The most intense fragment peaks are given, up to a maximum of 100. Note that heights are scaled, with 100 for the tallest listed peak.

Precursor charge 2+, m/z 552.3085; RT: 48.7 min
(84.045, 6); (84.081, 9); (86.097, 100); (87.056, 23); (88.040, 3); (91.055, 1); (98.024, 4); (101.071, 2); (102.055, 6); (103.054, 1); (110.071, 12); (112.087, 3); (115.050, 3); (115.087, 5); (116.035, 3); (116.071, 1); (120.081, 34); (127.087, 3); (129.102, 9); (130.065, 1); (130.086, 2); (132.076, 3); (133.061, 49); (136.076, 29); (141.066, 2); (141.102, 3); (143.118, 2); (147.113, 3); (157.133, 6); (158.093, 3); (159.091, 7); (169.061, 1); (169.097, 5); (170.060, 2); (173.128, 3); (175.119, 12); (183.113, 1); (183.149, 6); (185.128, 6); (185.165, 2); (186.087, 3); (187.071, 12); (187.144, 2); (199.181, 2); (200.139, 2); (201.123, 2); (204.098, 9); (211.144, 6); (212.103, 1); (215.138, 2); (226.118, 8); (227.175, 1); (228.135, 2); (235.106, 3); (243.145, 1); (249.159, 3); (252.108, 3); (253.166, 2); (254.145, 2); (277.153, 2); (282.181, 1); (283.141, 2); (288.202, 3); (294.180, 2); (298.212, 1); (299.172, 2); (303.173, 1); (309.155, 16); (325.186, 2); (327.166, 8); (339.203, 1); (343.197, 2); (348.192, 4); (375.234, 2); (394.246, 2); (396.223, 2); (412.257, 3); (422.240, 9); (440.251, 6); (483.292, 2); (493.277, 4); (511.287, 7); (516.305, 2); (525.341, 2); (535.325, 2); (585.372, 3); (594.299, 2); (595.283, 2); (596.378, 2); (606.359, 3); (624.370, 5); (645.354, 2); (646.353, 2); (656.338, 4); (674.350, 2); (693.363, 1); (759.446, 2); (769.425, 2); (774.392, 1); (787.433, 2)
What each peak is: imm L/I = 86.097; imm N = 87.056; y1-H2O = 115.050; y1-NH3 = 116.035; y1 = 133.061; imm Y = 136.076; internal-PA-CO = 141.102; internal-IA-CO = 157.133; internal-PA = 169.097; a2 = 183.149; internal-IA = 185.128; y2-H2O = 186.087; y2-NH3 = 187.071; internal-TI-CO = 187.144; y2 = 204.098; b2 = 211.144; internal-TI = 215.138; internal-PAG = 226.118; internal-AY = 235.106; internal-YL-CO = 249.159; internal-YL = 277.153; b3 = 282.181; y3-H2O = 299.172; internal-PAGT = 327.166; b4 = 339.203; internal-AGTI = 343.197; internal-IAY = 348.192; a5 = 412.257; b5-H2O = 422.240; b5 = 440.251; internal-PAGTIA = 511.287; b6-H2O = 535.325; a7 = 596.378; b7-H2O = 606.359; b7 = 624.370; b8-H2O = 769.425; b8 = 787.433
Putative IDs: {"LPAGTIAYLAN": 0.98}
PTMs: none
Elemental formula: C51H82N12O15
Monoisotopic mass: 1102.6023 Da
Precursor mass error: +0.2 ppm
Cleavages seen: 8 of 10
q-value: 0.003
Neutral mass: 1102.602 Da

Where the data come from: Protein cleavage by trypsin. Which fragmentation method? HCD.